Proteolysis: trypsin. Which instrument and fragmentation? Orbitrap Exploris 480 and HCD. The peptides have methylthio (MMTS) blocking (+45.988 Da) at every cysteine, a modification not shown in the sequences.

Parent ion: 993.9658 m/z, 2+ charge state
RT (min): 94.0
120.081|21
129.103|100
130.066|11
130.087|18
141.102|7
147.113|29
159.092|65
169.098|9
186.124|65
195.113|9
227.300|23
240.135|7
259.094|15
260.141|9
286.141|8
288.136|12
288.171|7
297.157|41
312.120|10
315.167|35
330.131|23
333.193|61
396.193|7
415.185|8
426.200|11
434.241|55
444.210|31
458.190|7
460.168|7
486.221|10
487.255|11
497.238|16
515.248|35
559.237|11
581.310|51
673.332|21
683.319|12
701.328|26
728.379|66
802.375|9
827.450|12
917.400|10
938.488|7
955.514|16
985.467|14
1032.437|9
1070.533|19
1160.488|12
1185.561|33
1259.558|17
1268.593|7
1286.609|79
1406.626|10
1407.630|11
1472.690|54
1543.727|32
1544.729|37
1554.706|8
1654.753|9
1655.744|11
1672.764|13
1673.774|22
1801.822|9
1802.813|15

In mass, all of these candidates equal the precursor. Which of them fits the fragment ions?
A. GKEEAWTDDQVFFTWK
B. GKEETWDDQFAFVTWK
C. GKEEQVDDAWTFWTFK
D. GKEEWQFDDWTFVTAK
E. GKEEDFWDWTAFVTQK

Answer: A
Totals of matched b and y ions: 26 for A, 10 for B, 11 for C, 7 for D and 8 for E.

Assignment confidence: secure, 99%
Explained peaks:
- 120.081: imm(F)
- 129.103: y(1)-H2O+
- 130.087: y(1)-NH3+
- 147.113: y(1)+
- 159.092: imm(W)
- 169.098: b(2)-NH3+
- 186.124: b(2)+
- 259.094: internal EE
- 260.141: internal WT-CO
- 288.136: internal WT
- 297.157: b(3)-H2O+
- 312.120: internal EEA-H2O
- 315.167: b(3)+
- 330.131: internal EEA
- 333.193: y(2)+
- 396.193: internal FFT
- 426.200: b(4)-H2O+
- 434.241: y(3)+
- 444.210: b(4)+
- 458.190: internal DDQV
- 460.168: internal TDDQ
- 487.255: a(5)+
- 497.238: b(5)-H2O+
- 515.248: b(5)+
- 581.310: y(4)+
- 673.332: a(6)+
- 683.319: b(6)-H2O+
- 701.328: b(6)+
- 728.379: y(5)+
- 802.375: b(7)+
- 827.450: y(6)+
- 917.400: b(8)+
- 938.488: y(7)-NH3+
- 955.514: y(7)+
- 1032.437: b(9)+
- 1070.533: y(8)+
- 1160.488: b(10)+
- 1185.561: y(9)+
- 1259.558: b(11)+
- 1268.593: y(10)-H2O+
- 1286.609: y(10)+
- 1406.626: b(12)+
- 1407.630: b(12)+ isotope
- 1472.690: y(11)+
- 1543.727: y(12)+
- 1544.729: y(12)+ isotope
- 1654.753: b(14)+
- 1655.744: y(13)-NH3+
- 1672.764: y(13)+
- 1673.774: y(13)+ isotope
- 1801.822: y(14)+
- 1802.813: y(14)+ isotope